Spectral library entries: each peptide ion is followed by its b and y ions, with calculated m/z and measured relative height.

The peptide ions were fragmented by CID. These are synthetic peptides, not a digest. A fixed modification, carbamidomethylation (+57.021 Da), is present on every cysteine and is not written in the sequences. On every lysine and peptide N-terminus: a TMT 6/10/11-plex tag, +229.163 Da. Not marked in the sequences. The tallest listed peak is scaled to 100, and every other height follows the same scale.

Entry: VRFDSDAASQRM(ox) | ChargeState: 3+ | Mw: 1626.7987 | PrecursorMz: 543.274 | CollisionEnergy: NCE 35
374.221,"100" (b4++)
417.737,"4" (b5++)
475.251,"72" (b6++)
510.769,"20" (b7++)
546.288,"4" (b8++)
589.804,"4" (b9++)
608.282,"4" (y5)
653.833,"8" (b10++)
679.319,"28" (y6)
881.378,"16" (y8)
//

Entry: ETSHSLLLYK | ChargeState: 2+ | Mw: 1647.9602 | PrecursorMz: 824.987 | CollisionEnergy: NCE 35
359.213,"32" (b1)
376.276,"75" (y1)
386.195,"9" (b5++)
442.737,"5" (b6++)
460.260,"16" (b2)
483.315,"1" (y6++)
499.279,"13" (b7++)
539.339,"100" (y2)
547.292,"28" (b3)
551.845,"6" (y7++)
555.821,"9" (b8++)
637.353,"3" (b9++)
645.885,"9" (y9++)
652.423,"84" (y3)
684.351,"51" (b4)
765.507,"78" (y4)
771.383,"58" (b5)
878.591,"51" (y5)
884.468,"46" (b6)
965.623,"83" (y6)
997.552,"78" (b7)
1102.682,"39" (y7)
1110.636,"70" (b8)
1189.714,"26" (y8)
1273.699,"44" (b9)
1290.762,"32" (y9)
//

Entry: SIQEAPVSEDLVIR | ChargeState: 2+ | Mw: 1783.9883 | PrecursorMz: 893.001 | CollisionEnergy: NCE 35
288.203,"2" (y2)
317.202,"16" (b1)
387.271,"3" (y3)
430.286,"19" (b2)
500.355,"79" (y4)
558.345,"31" (b3)
615.382,"21" (y5)
687.387,"83" (b4)
744.425,"4" (y6)
758.425,"97" (b5)
831.457,"14" (y7)
855.477,"5" (b6)
930.525,"4" (y8)
954.546,"22" (b7)
1027.578,"100" (y9)
1041.578,"4" (b8)
1098.615,"72" (y10)
1170.620,"16" (b9)
1227.658,"32" (y11)
1285.647,"86" (b10)
1355.717,"29" (y12)
1398.731,"10" (b11)
1468.801,"18" (y13)
1497.800,"14" (b12)
1610.884,"17" (b13)
//

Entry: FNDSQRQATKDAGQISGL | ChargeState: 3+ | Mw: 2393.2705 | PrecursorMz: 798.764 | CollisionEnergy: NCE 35
377.239,"3" (b1)
489.254,"4" (b6++)
491.282,"4" (b2)
553.283,"2" (b7++)
574.320,"3" (y6)
588.802,"1" (b8++)
606.308,"66" (b3)
639.325,"2" (b9++)
645.357,"10" (y7)
693.341,"4" (b4)
787.447,"6" (y13++)
817.954,"2" (b10++)
821.399,"4" (b5)
851.476,"1" (y14++)
875.468,"81" (b11++)
894.992,"100" (y15++)
910.986,"3" (b12++)
939.497,"6" (b13++)
952.505,"3" (y16++)
977.500,"1" (b6)
1003.526,"17" (b14++)
1009.527,"6" (y17++)
1060.068,"1" (b15++)
1103.584,"2" (b16++)
1117.641,"2" (y9)
1218.689,"1" (y10)
1289.726,"1" (y11)
//

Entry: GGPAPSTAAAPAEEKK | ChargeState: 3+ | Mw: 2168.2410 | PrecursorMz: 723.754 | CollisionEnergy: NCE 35
287.192,"4" (b1)
344.213,"9" (b2)
367.270,"19" (y2++)
376.276,"10" (y1)
431.792,"13" (y3++)
441.266,"4" (b3)
496.313,"10" (y4++)
512.303,"76" (b4)
531.832,"3" (y5++)
580.358,"100" (y6++)
609.356,"1" (b5)
615.877,"36" (y7++)
651.395,"9" (y8++)
686.914,"5" (y9++)
696.388,"7" (b6)
733.534,"9" (y2)
737.438,"3" (y10++)
780.953,"6" (y11++)
797.435,"8" (b7)
829.480,"29" (y12++)
862.576,"10" (y3)
864.998,"3" (y13++)
868.473,"14" (b8)
897.494,"11" (b15++)
913.525,"16" (y14++)
939.510,"26" (b9)
942.036,"8" (y15++)
991.619,"11" (y4)
1010.547,"47" (b10)
1062.656,"8" (y5)
1159.709,"77" (y6)
1178.637,"2" (b12)
1230.746,"11" (y7)
1301.783,"7" (y8)
1307.679,"5" (b13)
1372.820,"2" (y9)
1436.722,"4" (b14)
1657.953,"1" (y12)
//

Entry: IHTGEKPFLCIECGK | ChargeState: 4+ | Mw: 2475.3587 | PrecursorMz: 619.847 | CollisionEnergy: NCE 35
297.168,"14" (y3++)
343.254,"1" (b1)
361.689,"6" (y4++)
375.566,"2" (b6+++)
376.276,"11" (y1)
384.216,"2" (b5++)
418.231,"6" (y5++)
433.297,"56" (y2)
456.940,"6" (b8+++)
480.313,"3" (b2)
494.634,"20" (b9+++)
498.246,"5" (y6++)
547.978,"72" (b10+++)
562.845,"37" (b6++)
570.654,"1" (y10+++)
581.361,"2" (b3)
585.672,"81" (b11+++)
593.328,"61" (y3)
611.371,"4" (b7++)
613.668,"2" (y11+++)
628.687,"83" (b12+++)
638.382,"1" (b4)
666.358,"4" (y13+++)
676.849,"11" (y9++)
682.030,"100" (b13+++)
684.906,"6" (b8++)
701.037,"13" (b14+++)
722.370,"34" (y4)
741.448,"24" (b9++)
767.425,"2" (b5)
821.463,"25" (b10++)
835.455,"5" (y5)
878.005,"32" (b11++)
942.526,"28" (b12++)
995.485,"2" (y6)
//

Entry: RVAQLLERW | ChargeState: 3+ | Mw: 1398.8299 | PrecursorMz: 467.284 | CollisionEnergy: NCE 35
342.721,"15" (b4++)
361.198,"23" (y2)
399.263,"85" (b5++)
455.805,"31" (b6++)
490.241,"15" (y3)
520.327,"100" (b7++)
603.325,"23" (y4)
716.409,"15" (y5)
//

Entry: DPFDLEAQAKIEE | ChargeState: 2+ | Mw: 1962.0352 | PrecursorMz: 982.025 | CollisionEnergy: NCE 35
345.197,"35" (b1)
442.250,"1" (b2)
589.318,"6" (b3)
704.345,"100" (b4)
747.445,"15" (y4)
761.404,"1" (y11++)
787.435,"55" (b10++)
809.930,"2" (y12++)
817.429,"14" (b5)
818.482,"19" (y5)
843.977,"44" (b11++)
908.498,"58" (b12++)
946.472,"35" (b6)
1017.509,"43" (b7)
1145.568,"15" (b8)
1146.620,"19" (y8)
1216.605,"10" (b9)
1259.704,"93" (y9)
1374.731,"8" (y10)
1521.800,"2" (y11)
1618.853,"63" (y12)
//

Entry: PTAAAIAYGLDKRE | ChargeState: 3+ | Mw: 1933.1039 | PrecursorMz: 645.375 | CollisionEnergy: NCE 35
304.162,"1" (y2)
331.213,"75" (y3++)
388.727,"2" (y4++)
428.271,"3" (b2)
473.780,"7" (y6++)
499.308,"6" (b3)
555.311,"6" (y7++)
570.345,"21" (b4)
590.830,"3" (y8++)
661.419,"13" (y3)
682.890,"4" (y10++)
718.409,"8" (y11++)
753.927,"5" (y12++)
754.466,"17" (b6)
776.446,"3" (y4)
804.451,"4" (y13++)
815.982,"5" (b12++)
825.503,"19" (b7)
889.530,"100" (y5)
894.033,"1" (b13++)
946.552,"6" (y6)
988.567,"3" (b8)
1045.588,"5" (b9)
1109.615,"3" (y7)
1158.672,"1" (b10)
1180.652,"4" (y8)
1273.699,"18" (b11)
1293.736,"1" (y9)
//

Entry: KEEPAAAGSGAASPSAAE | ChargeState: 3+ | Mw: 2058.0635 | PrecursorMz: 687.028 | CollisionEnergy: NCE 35
219.098,"3" (y2)
474.219,"35" (y5)
507.305,"1" (b5++)
542.824,"5" (b6++)
561.251,"19" (y6)
578.342,"10" (b7++)
606.853,"3" (b8++)
632.289,"30" (y7)
650.369,"5" (b9++)
714.398,"14" (b11++)
749.917,"47" (b12++)
760.347,"1" (y9)
793.433,"100" (b13++)
885.475,"10" (b15++)
904.401,"4" (y11)
920.994,"48" (b16++)
956.512,"19" (b17++)
//